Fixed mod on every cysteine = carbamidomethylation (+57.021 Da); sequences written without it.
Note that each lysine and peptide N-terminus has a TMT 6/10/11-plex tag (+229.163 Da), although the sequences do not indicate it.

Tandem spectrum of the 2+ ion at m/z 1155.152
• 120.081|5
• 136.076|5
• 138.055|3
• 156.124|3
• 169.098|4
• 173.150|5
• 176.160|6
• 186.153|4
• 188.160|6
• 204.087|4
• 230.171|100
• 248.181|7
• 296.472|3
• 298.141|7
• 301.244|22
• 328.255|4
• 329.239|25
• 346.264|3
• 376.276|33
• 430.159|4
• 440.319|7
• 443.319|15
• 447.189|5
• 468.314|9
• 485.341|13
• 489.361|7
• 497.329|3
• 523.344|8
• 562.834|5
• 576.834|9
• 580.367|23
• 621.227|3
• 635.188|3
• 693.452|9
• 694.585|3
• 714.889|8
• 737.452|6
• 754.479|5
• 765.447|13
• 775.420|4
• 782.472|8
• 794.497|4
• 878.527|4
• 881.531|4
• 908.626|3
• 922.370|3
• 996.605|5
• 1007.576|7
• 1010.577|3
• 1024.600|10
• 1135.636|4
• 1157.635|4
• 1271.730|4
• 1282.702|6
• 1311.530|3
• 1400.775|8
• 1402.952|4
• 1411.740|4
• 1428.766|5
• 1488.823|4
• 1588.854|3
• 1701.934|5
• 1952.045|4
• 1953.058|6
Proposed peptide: VRPAELEQFESTIGFK
P(correct): 0.99
Theoretical neutral mass: 2308.2833 Da
Share of listed intensity explained: 70%
Bonds covered: 12 of 15
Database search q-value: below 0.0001
Protein match: Band 4.1-like protein 2 (Epb41l2, O70318)
Species: Mus musculus
Neutral mass: 2308.289 Da
Residues whose order the peaks leave open: P3-E5, L6-E7
Labelled peaks: 230.171 intact tag, 376.276 y1, 329.239 b1, 580.367 y3, 301.244 a1, 485.341 b2, 765.447 b5-NH3, 1024.600 b7, 468.314 b2-NH3, 576.834 b8²⁺, 693.452 y4, 523.344 y2, 714.889 b10²⁺, 1400.775 a10, 782.472 b5, 298.141 internal PAE, 1007.576 b7-NH3, 1282.702 b9-NH3, 120.081 imm(F), 996.605 a7, 754.479 a5, 1428.766 b10, 794.497 y5, 1135.636 b8-NH3, 169.098 internal PA, 878.527 b6-NH3, 881.531 y6, 1411.740 b10-NH3, 1157.635 y8, 1010.577 y7

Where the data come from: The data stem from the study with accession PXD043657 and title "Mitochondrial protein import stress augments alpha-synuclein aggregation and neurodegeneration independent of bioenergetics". Sampled organism(s): Mus musculus. Conditions of this sample: material: spinal cord, Triton X-100 insoluble fraction; extract: 0.5% Triton X-100 insoluble fraction. Digest: trypsin. Instrument for these spectra: Orbitrap Fusion Lumos.